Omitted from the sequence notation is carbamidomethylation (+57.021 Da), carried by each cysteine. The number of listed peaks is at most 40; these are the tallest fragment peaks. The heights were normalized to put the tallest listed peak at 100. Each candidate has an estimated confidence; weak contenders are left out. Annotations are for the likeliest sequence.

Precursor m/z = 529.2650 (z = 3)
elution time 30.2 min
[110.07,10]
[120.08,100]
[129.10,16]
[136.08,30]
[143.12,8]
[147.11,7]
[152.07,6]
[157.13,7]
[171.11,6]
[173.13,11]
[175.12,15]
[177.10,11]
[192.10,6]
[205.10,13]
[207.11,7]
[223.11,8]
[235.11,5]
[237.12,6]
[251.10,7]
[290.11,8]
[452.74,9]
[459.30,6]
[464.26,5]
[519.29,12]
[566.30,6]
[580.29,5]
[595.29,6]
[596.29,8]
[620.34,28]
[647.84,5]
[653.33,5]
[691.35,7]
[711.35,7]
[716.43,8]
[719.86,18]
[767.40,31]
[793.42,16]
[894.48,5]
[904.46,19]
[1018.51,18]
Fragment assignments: {"y1 +R": 175.12, "y5": 519.29, "y6 +T": 620.34, "y7 +F": 767.40, "y8 +H": 904.46, "y8++": 452.74, "y9 +N": 1018.51, "y10++ +I": 566.30, "y11++ +Y": 647.84, "y12++ +S": 691.35, "y13++ +G": 719.86, "b2 +FG": 205.10, "y13-NH3++": 711.35, "a2": 177.10, "int SY-CO": 223.11, "int SY": 251.10, "Imm-H": 110.07, "Imm-F": 120.08, "Imm-Y": 136.08}
Proposed sequence: FGSYINHFTGTSVR
Certainty: secure
PTMs: none | Calculated mass: 1584.7685 Da | Matched intensity: 69% | Backbone bonds with an ion: 10 of 13 | Protein match: Oxidoreductase, aldo/keto reductase family protein (ANACAC_03429, B0MIH4) | Residues: 88-101 | Order taken from the database: G10-V13

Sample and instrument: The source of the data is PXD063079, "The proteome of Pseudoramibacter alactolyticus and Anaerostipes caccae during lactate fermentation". Organisms in this study: Anaerostipes caccae and Pseudoramibacter alactolyticus. The sample: material: cells; time: mid-exponential phase. The digest was prepared with trypsin. Instrument = Q Exactive; fragmentation = HCD.